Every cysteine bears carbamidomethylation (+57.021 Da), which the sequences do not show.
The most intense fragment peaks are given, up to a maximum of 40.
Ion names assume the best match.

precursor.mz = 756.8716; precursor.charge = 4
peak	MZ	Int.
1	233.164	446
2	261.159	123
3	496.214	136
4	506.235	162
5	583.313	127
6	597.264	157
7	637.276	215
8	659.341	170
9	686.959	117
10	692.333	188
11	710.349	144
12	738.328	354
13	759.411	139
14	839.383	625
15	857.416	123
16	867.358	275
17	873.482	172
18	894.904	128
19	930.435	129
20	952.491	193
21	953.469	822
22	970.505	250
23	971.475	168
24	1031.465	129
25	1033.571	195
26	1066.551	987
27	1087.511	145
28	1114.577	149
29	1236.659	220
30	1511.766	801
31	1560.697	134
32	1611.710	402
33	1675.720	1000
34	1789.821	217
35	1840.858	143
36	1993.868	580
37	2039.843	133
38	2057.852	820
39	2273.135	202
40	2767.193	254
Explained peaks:
- 1087.511: y10
- 1560.697: y15
- 1675.720: y16 +N[Deamidated]
- 894.904: y17^2 +I
- 930.435: y18^2 +A
- 710.349: y27^4
- 953.469: b9
- 1066.551: b10 +I
- 583.313: b11^2 +V
- 1236.659: b12 +A
Best candidate: DADLRPGDIIVAIN[Deamidated]GESAEGM[Oxidation]LHAEAQSK
Chance of being right: 80%
Also possible: anything else (confidence 20%)
Precursor neutral mass: 3023.457 Da

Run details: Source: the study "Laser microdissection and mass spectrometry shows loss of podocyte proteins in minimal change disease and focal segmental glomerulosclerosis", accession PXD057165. Species sampled: Homo sapiens. The sample: material: kidney glomeruli (laser-microdissected, FFPE biopsy); clinical group: membranous nephropathy. Protein cleavage by trypsin. Acquired on Q Exactive.